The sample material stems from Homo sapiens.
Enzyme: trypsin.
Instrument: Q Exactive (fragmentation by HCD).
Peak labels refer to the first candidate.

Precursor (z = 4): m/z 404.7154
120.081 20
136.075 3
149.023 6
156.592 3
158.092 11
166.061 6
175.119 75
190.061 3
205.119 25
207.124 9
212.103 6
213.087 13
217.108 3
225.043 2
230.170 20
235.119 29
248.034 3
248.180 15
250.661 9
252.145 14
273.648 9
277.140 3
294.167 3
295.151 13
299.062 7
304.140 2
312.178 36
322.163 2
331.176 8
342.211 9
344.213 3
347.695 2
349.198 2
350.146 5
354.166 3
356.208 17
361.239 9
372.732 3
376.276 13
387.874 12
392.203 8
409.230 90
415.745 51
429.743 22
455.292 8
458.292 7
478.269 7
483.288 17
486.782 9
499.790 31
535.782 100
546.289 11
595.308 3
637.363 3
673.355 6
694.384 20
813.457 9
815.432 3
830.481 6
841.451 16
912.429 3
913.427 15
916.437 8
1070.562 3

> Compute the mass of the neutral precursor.
With 1.00728 as the proton mass, (m/z − 1.00728) × 4 = 1614.832 Da.

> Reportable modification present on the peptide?
Yes, it bears a TMT 6/10/11-plex tag on the N-terminus.

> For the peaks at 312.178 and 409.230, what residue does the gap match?
It works out to 97.052, which fits proline (P) (residue mass 97.053).

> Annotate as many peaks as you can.
175.119 (y1); 312.178 (y2); 156.592 (y2(2+)); 409.230 (y3); 205.119 (y3(2+)); 546.289 (y4); 273.648 (y4(2+)); 344.213 (b2); 250.661 (b3(2+)); 356.208 (b6(2+)); 429.743 (b7(2+)); 478.269 (b8(2+)); 1070.562 (b9); 535.782 (b9(2+)); 158.092 (y1-17); 294.167 (y2-18); 295.151 (y2-17); 392.203 (y3-17); 483.288 (b3-17); 637.363 (b5-17); 694.384 (b6-17); 347.695 (b6-17(2+)); 841.451 (b7-17); 595.308 (b10-18(2+)); 207.124 (internal HP-28); 212.103 (internal PGG); 213.087 (internal PD); 235.119 (internal HP); 350.146 (internal PDH); 120.081 (F immonium); 230.170 (intact tag)

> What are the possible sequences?
[+229.1629]-GGRPGGFPDHPHR
Confidence: 0.99

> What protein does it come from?
Pirin (PIR, O00625), residues 47 to 59.